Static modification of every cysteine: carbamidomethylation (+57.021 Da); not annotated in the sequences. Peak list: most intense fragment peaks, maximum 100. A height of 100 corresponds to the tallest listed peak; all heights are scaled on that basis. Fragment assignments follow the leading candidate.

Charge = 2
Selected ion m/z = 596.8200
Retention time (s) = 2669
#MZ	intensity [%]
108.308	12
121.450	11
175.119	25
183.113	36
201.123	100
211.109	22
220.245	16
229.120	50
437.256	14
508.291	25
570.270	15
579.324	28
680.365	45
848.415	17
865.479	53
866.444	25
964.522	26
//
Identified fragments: 175.119 y1 +R, 437.256 y3 +YV, 508.291 y4 +A, 579.324 y5 +A, 680.365 y6 +T, 964.522 y9 +VGQ, 229.120 b2 +EV, 848.415 y8-NH3, 211.109 b2-H2O, 201.123 a2
Best hit: EVVGQTAAYVR, very high
Error: +0.6 ppm | Explained intensity: 68% | Bond coverage: 6 of 10 | Protein match: Large ribosomal subunit protein uL6 (rplF, Q97SU7) | Precursor neutral mass: 1191.625 Da

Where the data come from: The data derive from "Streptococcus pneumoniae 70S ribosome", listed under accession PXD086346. Material from Streptococcus pneumoniae TIGR4 was analysed. Experimental condition: strain: TIGR4; material: purified 70S ribosome; genotype: wild type; extract: in-gel trypsin digest, three gel slices. Enzyme: trypsin. The experiment used Q Exactive HF as its mass spectrometer.